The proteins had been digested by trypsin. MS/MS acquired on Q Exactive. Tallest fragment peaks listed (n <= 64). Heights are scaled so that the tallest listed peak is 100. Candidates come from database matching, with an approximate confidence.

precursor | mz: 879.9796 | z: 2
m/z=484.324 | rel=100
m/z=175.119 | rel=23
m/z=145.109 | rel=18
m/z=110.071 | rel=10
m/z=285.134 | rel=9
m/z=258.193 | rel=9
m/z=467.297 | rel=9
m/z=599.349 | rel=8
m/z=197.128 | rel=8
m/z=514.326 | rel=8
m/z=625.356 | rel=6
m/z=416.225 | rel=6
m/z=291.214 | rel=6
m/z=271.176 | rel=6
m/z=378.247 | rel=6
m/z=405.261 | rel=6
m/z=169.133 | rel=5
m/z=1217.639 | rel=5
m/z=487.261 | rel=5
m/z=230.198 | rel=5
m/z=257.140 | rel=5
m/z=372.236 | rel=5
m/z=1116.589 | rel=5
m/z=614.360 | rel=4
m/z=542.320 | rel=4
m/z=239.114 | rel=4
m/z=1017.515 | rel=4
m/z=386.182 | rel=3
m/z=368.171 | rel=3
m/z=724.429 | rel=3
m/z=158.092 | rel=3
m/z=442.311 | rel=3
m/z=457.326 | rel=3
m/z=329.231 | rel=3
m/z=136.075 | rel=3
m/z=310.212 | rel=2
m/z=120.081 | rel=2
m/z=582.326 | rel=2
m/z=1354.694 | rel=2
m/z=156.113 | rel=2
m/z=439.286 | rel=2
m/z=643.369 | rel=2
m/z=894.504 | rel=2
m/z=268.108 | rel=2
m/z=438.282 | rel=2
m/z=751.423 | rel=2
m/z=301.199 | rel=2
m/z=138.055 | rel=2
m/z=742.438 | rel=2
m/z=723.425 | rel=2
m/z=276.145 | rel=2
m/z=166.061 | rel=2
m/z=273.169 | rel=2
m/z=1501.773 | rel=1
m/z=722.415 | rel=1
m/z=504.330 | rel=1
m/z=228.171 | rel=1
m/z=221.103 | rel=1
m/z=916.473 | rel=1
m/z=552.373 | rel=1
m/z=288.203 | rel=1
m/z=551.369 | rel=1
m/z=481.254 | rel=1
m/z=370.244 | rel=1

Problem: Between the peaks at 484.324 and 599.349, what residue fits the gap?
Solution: The gap amounts to 115.025; the matching residue is aspartate (D) at residue mass 115.027.

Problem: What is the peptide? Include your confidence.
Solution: (+144.10)-IFHTVTTTDDPVIR (high, 99%)

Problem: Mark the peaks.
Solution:
- y1, 175.119
- y2, 288.203
- y4, 484.324
- y5, 599.349
- y8, 916.473
- y9, 1017.515
- y10, 1116.589
- y11, 1217.639
- y12, 1354.694
- y13, 1501.773
- b1, 258.193
- b2, 405.261
- b3, 542.320
- b4, 643.369
- b5, 742.438
- y1-17, 158.092
- y2-17, 271.176
- y3-17, 370.244
- y4-17, 467.297
- y5-17, 582.326
- b4-18, 625.356
- b5-18, 724.429
- a1, 230.198
- a3, 514.326
- internal PV-28, 169.133
- internal PV, 197.128
- internal HT-18, 221.103
- internal HT, 239.114
- internal FH-28, 257.140
- internal FH, 285.134
- internal PVI, 310.212
- internal FHT-18, 368.171
- internal FHT, 386.182
- H immonium, 110.071
- F immonium, 120.081
- tag ion, 145.109

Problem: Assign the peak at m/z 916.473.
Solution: Peak at m/z 916.473, assigned y8: the last 8 residues (TTDDPVIR), charge 1+.

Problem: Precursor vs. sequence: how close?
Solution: We calculate m/z 879.9790, so the error is +0.7 ppm.

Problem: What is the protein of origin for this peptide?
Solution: Eukaryotic translation initiation factor 3 subunit D (Eif3d, O70194), residues 223 to 236.